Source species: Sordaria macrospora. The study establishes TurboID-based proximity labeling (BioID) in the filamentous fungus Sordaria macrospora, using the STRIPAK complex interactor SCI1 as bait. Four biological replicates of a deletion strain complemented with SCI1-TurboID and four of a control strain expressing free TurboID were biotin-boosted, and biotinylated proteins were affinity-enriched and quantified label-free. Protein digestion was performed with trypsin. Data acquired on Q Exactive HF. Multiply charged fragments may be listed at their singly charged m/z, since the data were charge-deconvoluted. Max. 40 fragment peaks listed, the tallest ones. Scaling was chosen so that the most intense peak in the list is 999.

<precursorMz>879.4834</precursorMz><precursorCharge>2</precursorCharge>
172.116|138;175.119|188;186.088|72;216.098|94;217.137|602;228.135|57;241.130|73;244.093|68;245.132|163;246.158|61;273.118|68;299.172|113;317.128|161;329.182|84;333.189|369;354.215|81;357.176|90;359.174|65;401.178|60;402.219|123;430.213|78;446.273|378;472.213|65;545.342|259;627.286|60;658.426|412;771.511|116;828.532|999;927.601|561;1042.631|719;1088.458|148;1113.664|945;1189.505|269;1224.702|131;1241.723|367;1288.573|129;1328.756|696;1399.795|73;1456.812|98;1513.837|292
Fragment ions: 828.532 y8, 1113.664 y11, 1042.631 y10, 1328.756 y13, 217.137 a2, 927.601 y9, 658.426 y6, 446.273 y4, 333.189 y3, 1241.723 y12, 1513.837 y16, 545.342 y5, 175.119 y1, 245.132 b2, 1224.702 y12-17, 402.219 a5, 771.511 y7, 299.172 int IGGA, 1456.812 y15, 216.098 int SQ, 430.213 b5, 1399.795 y14, 186.088 int GGA, 273.118 int GGAS, 359.174 b4, 246.158 y2, 228.135 int IGG
Candidate peptides:
- MIGGASQADVGILVISAR (99%)
Formula: C75H132N22O24S; Calculated monoisotopic mass: 1756.9506 Da; Error: +1.0 ppm; Bonds covered: 16 of 17; Organism: Sordaria macrospora; Neutral mass: 1756.952 Da; Order not shown by the fragments: M1-I2